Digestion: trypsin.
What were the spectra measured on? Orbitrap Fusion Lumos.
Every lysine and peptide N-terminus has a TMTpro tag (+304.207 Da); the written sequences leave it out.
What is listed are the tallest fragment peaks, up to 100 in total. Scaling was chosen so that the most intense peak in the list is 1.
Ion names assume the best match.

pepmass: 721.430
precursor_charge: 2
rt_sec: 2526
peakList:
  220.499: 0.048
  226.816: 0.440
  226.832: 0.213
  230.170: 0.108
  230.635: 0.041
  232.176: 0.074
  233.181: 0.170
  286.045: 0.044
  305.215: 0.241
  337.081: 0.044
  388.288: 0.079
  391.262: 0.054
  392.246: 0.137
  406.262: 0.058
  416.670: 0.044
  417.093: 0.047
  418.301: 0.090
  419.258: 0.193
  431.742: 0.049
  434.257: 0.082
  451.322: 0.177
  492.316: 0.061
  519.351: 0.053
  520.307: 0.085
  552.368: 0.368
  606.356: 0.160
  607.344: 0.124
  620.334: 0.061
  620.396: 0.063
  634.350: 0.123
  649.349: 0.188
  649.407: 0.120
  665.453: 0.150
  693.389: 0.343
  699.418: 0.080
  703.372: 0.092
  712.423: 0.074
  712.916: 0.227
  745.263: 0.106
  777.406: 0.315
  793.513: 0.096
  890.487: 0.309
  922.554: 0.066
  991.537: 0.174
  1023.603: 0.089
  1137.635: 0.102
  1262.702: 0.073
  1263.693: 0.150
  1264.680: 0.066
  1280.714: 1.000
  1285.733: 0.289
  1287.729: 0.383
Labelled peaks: 451.322: y1; 552.368: y2; 665.453: y3; 793.513: y4; 922.554: y5; 1023.603: y6; 419.258: b1; 520.307: b2; 649.349: b3; 777.406: b4; 890.487: b5; 991.537: b6; 391.262: a1; 492.316: a2; 712.423: p-H2O²⁺; 712.916: p-NH3²⁺; 305.215: intact tag
Sequences that fit:
* NTQ[Deamidated]QITK (very strong)
Modified residues: deamidation on Q3
Calculated mass: 1440.8433 Da
Matched intensity: 36%
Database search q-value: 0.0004